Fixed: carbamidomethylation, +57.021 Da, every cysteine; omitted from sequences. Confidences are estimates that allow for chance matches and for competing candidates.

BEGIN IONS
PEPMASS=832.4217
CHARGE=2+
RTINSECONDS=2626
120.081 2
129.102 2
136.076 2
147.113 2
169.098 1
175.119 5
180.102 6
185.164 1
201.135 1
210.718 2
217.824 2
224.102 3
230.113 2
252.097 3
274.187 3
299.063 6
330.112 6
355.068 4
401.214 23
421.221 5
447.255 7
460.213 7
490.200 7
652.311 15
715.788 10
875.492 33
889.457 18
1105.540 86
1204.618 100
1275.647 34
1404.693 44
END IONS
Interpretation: LM(+15.99)QAVDDYVLVPER
Confidence: 0.90
Could also be: none
Mods: oxidation on M2 | Formula: C73H118N18O24S | Theoretical neutral mass: 1662.8287 Da | Mass error: +0.1 ppm | Share of listed intensity explained: 64% | Cleavages seen: 6 of 13 | Organism: Chlamydomonas reinhardtii | Measured neutral mass: 1662.829 Da | Stretches of unproven order: L1-Q3, Y8-V11, P12-E13
Assigned peaks:
1204.618,y10
1105.540,y9
1275.647,y11
875.492,y7
401.214,y3
175.119,y1
136.076,immonium Y

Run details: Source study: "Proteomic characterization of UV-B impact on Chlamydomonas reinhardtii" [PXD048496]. Organism(s): Chlamydomonas reinhardtii. For digestion, trypsin was used. MS/MS acquired on Q Exactive HF.